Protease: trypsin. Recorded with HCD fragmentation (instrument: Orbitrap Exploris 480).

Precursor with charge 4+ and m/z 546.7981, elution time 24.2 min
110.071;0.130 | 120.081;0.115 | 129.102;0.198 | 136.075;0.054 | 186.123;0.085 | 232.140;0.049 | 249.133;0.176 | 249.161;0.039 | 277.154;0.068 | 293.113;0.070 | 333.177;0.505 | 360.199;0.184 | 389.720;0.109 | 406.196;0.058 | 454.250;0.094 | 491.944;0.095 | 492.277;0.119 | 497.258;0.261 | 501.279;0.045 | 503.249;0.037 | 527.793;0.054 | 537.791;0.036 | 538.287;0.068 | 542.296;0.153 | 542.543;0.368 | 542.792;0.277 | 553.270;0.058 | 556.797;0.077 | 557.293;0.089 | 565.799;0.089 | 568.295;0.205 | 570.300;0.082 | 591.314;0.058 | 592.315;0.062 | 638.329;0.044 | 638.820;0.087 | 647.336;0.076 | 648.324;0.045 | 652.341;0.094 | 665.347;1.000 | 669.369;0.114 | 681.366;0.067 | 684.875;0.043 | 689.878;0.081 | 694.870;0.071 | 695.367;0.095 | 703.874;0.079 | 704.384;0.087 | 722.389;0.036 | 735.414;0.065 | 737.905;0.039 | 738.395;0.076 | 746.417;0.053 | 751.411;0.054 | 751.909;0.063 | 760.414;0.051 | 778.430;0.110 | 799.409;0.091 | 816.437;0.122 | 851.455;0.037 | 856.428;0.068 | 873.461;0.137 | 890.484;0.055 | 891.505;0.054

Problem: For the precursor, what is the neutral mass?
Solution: Result 2183.163 Da; calc: (m/z − 1.00728) × 4.

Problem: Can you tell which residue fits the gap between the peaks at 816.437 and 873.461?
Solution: The gap comes to 57.024. The residue that fits is glycine (G), residue mass 57.021.

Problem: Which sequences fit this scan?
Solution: QAVRDVFGKEYLLPAHQGR
Confidence: 99%

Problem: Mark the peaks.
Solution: {"y2 +GR": 232.14, "y3 +Q": 360.20, "y4 +H": 497.26, "y4²⁺": 249.13, "y5 +A": 568.30, "y6 +P": 665.35, "y6²⁺": 333.18, "y7 +L": 778.43, "y7²⁺": 389.72, "y9²⁺ +YL": 527.79, "y10²⁺ +E": 592.32, "y12²⁺ +GK": 684.88, "b5": 570.30, "b6 +V": 669.37, "b7 +F": 816.44, "b8 +G": 873.46, "b9²⁺ +K": 501.28, "b10²⁺ +E": 565.80, "b11²⁺ +Y": 647.34, "b12²⁺ +L": 703.87, "b13²⁺ +L": 760.41, "y6-NH3": 648.32, "b5-NH3": 553.27, "b6-NH3": 652.34, "b7-NH3": 799.41, "b8-NH3": 856.43, "b9-H2O²⁺": 492.28, "b10-H2O²⁺": 556.80, "b10-NH3²⁺": 557.29, "b11-H2O²⁺": 638.33, "b11-NH3²⁺": 638.82, "b12-H2O²⁺": 694.87, "b12-NH3²⁺": 695.37, "b13-H2O²⁺": 751.41, "b13-NH3²⁺": 751.91, "precursor-H2O⁴⁺": 542.30, "precursor-NH3⁴⁺": 542.54, "int. GK": 186.12, "int. YL-CO": 249.16, "int. YL": 277.15, "int. EY": 293.11, "int. EYL": 406.20, "imm(H)": 110.07, "imm(F)": 120.08, "imm(Y)": 136.08, "precursor-NH3⁴⁺ M+1": 542.79}

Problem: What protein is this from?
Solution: Tryptophanase (Amuc_1995, B2UP35), residues 96 to 114.